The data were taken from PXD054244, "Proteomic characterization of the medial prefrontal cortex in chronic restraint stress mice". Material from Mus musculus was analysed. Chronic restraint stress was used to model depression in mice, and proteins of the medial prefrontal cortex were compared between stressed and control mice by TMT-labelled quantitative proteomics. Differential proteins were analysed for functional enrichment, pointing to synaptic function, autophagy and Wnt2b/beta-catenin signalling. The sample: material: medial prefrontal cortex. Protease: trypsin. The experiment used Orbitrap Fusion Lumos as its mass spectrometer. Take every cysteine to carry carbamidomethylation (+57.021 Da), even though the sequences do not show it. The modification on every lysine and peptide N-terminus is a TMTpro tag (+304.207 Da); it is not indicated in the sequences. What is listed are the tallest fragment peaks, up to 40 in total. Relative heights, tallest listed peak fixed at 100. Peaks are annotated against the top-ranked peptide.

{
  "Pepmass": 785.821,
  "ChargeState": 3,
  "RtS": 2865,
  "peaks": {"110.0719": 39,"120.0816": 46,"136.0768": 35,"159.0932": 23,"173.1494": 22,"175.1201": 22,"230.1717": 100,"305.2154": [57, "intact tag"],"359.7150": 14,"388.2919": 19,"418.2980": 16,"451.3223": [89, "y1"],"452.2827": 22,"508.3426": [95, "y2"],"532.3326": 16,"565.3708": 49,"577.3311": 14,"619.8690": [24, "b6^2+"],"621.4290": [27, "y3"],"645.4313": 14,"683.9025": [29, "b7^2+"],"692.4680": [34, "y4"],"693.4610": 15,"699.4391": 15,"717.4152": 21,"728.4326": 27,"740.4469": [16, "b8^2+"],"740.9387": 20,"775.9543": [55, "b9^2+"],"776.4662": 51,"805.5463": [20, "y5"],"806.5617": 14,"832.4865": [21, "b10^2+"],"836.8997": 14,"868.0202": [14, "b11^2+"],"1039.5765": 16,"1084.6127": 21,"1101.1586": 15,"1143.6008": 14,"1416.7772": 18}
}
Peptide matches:
#1 EGSLKDQLALAIGK [0.99]
PTMs: only the fixed ones; Chemical formula: C87[13C]21H186N20[15N]6O30; Theoretical neutral mass: 2354.4355 Da; Intensity explained: 40%; Backbone bonds with an ion: 8 of 13; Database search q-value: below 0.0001; Protein: Elongation factor Ts, mitochondrial (Tsfm, Q9CZR8); Position in protein: 178-191; Measured neutral mass: 2354.441 Da; Residues the ladder does not order: E1-D6